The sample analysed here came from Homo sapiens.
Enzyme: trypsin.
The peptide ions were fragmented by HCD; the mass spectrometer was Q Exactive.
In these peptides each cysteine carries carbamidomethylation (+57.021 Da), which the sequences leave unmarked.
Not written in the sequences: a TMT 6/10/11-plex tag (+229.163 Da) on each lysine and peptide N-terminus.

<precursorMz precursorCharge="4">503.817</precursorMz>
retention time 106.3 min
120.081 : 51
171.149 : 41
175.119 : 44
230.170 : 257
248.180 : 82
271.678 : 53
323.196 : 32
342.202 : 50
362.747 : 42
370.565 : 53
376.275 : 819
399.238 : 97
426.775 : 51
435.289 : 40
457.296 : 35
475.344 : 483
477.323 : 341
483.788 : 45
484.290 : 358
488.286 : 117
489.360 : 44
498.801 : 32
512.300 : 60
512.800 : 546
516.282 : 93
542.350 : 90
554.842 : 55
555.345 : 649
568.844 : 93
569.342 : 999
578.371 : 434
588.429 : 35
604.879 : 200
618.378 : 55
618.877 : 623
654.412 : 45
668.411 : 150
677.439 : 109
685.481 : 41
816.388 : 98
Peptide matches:
  KHQDGLVVVTTK, 0.99
PTMs: only the fixed ones
Matched intensity: 64%
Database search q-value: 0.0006
Protein: Mucin-5AC (MUC5AC, P98088)
Taxon: Homo sapiens
Order taken from the database: K1-H2
Assigned peaks: 376.275 is y1, 477.323 is y2, 578.371 is y3, 677.439 is y4, 362.747 is b2 2+, 426.775 is b3 2+, 484.290 is b4 2+, 323.196 is b4 3+, 512.800 is b5 2+, 342.202 is b5 3+, 569.342 is b6 2+, 618.877 is b7 2+, 668.411 is b8 2+, 230.170 is cleaved tag